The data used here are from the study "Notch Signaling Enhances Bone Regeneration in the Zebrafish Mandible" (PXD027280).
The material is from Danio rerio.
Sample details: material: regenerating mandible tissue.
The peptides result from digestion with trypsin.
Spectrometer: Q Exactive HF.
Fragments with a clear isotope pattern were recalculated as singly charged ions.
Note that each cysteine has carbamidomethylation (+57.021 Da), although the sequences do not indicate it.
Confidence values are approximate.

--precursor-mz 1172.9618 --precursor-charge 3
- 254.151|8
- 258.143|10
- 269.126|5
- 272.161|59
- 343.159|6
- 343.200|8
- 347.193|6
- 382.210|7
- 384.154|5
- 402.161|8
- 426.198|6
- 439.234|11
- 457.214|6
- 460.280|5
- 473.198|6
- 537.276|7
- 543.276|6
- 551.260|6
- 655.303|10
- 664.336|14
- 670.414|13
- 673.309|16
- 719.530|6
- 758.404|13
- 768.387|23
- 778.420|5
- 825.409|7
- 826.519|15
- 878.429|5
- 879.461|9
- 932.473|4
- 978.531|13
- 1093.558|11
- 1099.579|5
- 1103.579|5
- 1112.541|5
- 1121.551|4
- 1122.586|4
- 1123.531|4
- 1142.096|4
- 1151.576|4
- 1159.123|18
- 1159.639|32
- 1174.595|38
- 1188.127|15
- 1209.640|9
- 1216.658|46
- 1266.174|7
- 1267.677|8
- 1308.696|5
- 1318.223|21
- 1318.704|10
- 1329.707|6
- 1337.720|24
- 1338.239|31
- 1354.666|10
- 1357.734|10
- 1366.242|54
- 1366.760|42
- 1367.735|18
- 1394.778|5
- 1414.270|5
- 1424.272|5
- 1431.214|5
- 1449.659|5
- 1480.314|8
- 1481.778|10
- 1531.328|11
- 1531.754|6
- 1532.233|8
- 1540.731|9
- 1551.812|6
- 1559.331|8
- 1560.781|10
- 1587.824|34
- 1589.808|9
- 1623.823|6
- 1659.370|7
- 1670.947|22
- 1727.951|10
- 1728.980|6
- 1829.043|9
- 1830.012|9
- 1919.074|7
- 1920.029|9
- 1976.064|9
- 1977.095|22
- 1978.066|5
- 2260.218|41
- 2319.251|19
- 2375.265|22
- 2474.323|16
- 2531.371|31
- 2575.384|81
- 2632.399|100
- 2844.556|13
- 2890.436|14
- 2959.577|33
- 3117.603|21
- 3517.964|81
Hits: not identified
Neutral mass: 3515.864 Da